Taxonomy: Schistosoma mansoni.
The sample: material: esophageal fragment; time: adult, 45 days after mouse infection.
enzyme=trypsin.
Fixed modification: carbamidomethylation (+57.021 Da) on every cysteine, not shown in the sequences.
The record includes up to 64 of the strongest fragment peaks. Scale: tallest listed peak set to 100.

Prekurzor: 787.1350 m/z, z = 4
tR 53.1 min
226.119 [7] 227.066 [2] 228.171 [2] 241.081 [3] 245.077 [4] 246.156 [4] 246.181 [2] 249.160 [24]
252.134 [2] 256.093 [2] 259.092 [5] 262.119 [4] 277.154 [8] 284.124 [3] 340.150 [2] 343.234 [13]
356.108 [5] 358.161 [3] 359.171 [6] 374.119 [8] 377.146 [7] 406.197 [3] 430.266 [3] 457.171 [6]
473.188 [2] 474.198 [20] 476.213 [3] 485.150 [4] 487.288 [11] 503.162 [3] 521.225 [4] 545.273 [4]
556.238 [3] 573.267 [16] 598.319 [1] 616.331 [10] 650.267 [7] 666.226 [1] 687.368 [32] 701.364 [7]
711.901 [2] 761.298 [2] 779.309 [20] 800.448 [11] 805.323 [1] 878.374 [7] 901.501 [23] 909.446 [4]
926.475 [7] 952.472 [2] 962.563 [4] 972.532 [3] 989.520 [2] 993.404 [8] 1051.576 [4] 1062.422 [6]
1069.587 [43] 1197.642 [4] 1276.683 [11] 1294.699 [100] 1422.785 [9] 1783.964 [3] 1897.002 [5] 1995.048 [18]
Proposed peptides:
1) YIEDEEVDSAPNFDVKPQPATIAEGSPVK (99%)
Formula: C139H213N33O50
Calculated mass: 3144.5139 Da
Error: -1.0 ppm
Explained intensity: 91%
Source protein: Putative titin (G4V6G9)
Protein positions: 561-589
Peaks accounted for:
246.181: y_2
343.234: y_3
430.266: y_4
487.288: y_5
616.331: y_6
687.368: y_7
800.448: y_8
901.501: y_9
972.532: y_10
1069.587: y_11
1197.642: y_12
1294.699: y_13
1422.785: y_14
711.901: y_14(2+)
1783.964: y_17
1995.048: y_19
277.154: b_2
406.197: b_3
521.225: b_4
650.267: b_5
779.309: b_6
878.374: b_7
993.404: b_8
228.171: y_2-H2O
598.319: y_6-H2O
1051.576: y_11-H2O
1276.683: y_13-H2O
989.520: y_19-NH3(2+)
761.298: b_6-H2O
1062.422: b_9-H2O
249.160: a_2
226.119: int. PQ
227.066: int. ED-H2O
241.081: int. EE-H2O
245.077: int. ED
259.092: int. EE
262.119: int. NF
340.150: int. IED-H2O
356.108: int. EDE-H2O
358.161: int. IED
359.171: int. PNF
374.119: int. EDE
377.146: int. NFD
473.188: int. DEEV
474.198: int. PNFD
476.213: int. NFDV
503.162: int. EDEE
573.267: int. PNFDV
701.364: int. PNFDVK